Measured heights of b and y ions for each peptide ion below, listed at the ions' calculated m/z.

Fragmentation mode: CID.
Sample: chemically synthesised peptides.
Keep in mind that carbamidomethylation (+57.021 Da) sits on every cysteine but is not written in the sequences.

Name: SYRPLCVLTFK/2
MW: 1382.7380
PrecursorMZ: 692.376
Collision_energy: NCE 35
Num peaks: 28
251.103 4 b2+
294.181 27 y2+
304.194 3 y5++
309.174 1 b5++
384.210 4 y6++
389.189 19 b6++
395.229 21 y3+
407.204 21 b3+
438.723 15 b7++
440.752 3 y7++
489.278 10 y8++
495.266 13 b8++
504.257 8 b4+
508.313 21 y4+
545.789 37 b9++
567.329 15 y9++
607.381 20 y5+
617.341 29 b5+
619.324 18 b10++
767.412 12 y6+
777.371 15 b6+
876.440 31 b7+
880.496 5 y7+
977.549 66 y8+
989.524 77 b8+
1090.571 75 b9+
1133.650 3 y9+
1237.640 100 b10+

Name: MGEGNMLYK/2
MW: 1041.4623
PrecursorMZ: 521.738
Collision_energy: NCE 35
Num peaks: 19
147.113 1 y1+
189.069 12 b2+
310.176 23 y2+
318.112 14 b3+
334.675 1 y5++
363.186 1 y6++
375.133 2 b4+
423.260 12 y3+
427.707 3 y7++
456.218 4 y8++
489.176 5 b5+
554.301 7 y4+
620.217 3 b6+
668.344 9 y5+
725.365 58 y6+
733.301 5 b7+
854.408 41 y7+
896.364 6 b8+
911.429 100 y8+

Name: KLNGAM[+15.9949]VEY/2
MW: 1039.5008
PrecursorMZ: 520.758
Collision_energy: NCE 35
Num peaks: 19
182.081 43 y1+
207.129 1 b4++
242.186 2 b2+
311.124 9 y2+
316.165 2 b6++
356.229 12 b3+
365.699 4 b7++
410.192 7 y3+
413.251 3 b4+
430.221 47 b8++
484.288 9 b5+
557.228 6 y4+
628.265 1 y5+
631.323 17 b6+
685.286 26 y6+
730.392 37 b7+
799.329 6 y7+
859.434 100 b8+
912.413 1 y8+

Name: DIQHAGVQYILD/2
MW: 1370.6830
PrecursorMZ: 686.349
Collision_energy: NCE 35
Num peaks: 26
229.118 1 b2+
247.129 12 y2+
357.177 1 b3+
360.213 3 y3+
361.185 1 b7++
425.214 1 b8++
494.236 1 b4+
506.746 28 b9++
523.276 7 y4+
563.288 63 b10++
565.273 2 b5+
572.293 2 y10++
619.830 100 b11++
622.294 2 b6+
628.835 1 y11++
651.335 6 y5+
721.363 9 b7+
750.403 1 y6+
807.425 1 y7+
849.421 14 b8+
878.462 1 y8+
1012.485 19 b9+
1015.521 1 y9+
1125.569 39 b10+
1143.579 1 y10+
1238.653 1 b11+

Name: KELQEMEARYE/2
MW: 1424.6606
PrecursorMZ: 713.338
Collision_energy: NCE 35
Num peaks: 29
258.145 7 b2+
311.124 7 y2+
314.669 1 b5++
334.156 1 y5++
371.229 15 b3+
380.189 1 b6++
399.676 1 y6++
464.197 14 y7++
467.225 21 y3+
480.229 1 b8++
499.287 5 b4+
528.227 2 y8++
538.262 95 y4+
558.279 60 b9++
584.769 3 y9++
628.330 12 b5+
639.811 29 b10++
649.290 17 y10++
667.305 43 y5+
759.371 11 b6+
798.345 83 y6+
888.413 41 b7+
927.388 91 y7+
959.450 12 b8+
1055.446 60 y8+
1115.551 8 b9+
1168.530 100 y9+
1278.615 1 b10+
1297.573 66 y10+

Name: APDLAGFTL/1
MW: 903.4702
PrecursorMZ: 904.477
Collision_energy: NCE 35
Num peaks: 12
284.124 2 b3+
380.218 1 y3+
397.208 6 b4+
437.239 1 y4+
468.245 27 b5+
508.277 6 y5+
525.267 14 b6+
621.361 13 y6+
672.335 100 b7+
736.388 4 y7+
773.383 76 b8+
833.440 13 y8+

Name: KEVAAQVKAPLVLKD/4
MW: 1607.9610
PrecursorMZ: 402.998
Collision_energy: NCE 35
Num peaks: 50
134.045 3 y1+
179.110 1 b3++
188.116 3 y3++
237.650 14 y4++
250.147 2 b5++
258.145 1 b2+
262.140 4 y2+
285.508 1 b8+++
294.192 1 y5++
295.192 1 y8+++
309.187 1 b9+++
314.177 3 b6++
328.215 1 y9+++
341.538 13 b10+++
342.718 1 y6++
357.213 1 b3+
363.711 2 b7++
370.901 4 y10+++
375.224 60 y3+
378.237 1 y7++
379.233 3 b11+++
394.580 39 y11+++
412.255 8 b12+++
418.259 1 y12+++
427.758 1 b8++
428.250 4 b4+
442.284 2 y8++
449.950 3 b13+++
451.282 1 y13+++
463.277 29 b9++
474.292 43 y4+
491.818 20 y9++
494.296 2 y14+++
499.287 9 b5+
511.803 61 b10++
568.345 100 b11++
587.376 1 y5+
591.366 1 y11++
617.880 7 b12++
626.885 1 y12++
627.346 2 b6+
674.422 3 b13++
676.419 1 y13++
684.429 1 y6+
726.414 2 b7+
738.469 1 b14++
755.466 1 y7+
854.509 1 b8+
883.561 1 y8+
925.547 1 b9+

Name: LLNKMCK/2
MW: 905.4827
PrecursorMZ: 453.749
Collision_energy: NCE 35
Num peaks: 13
147.113 54 y1+
227.175 39 b2+
235.160 39 b4++
307.143 60 y2+
341.218 25 b3+
380.696 18 b6++
397.207 19 y6++
438.184 34 y3+
469.313 5 b4+
600.354 7 b5+
680.322 43 y5+
760.384 100 b6+
793.406 4 y6+

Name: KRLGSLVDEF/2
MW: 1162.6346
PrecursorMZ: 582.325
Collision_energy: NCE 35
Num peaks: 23
166.086 3 y1+
271.674 1 b5++
285.203 6 b2+
295.129 9 y2+
328.216 5 b6++
377.750 15 b7++
398.287 3 b3+
410.156 7 y3+
435.264 89 b8++
455.309 5 b4+
499.785 100 b9++
509.224 40 y4+
518.277 1 y9++
542.341 3 b5+
622.308 1 y5+
655.425 23 b6+
709.340 2 y6+
754.493 86 b7+
766.362 4 y7+
869.520 95 b8+
879.446 5 y8+
998.563 12 b9+
1035.547 7 y9+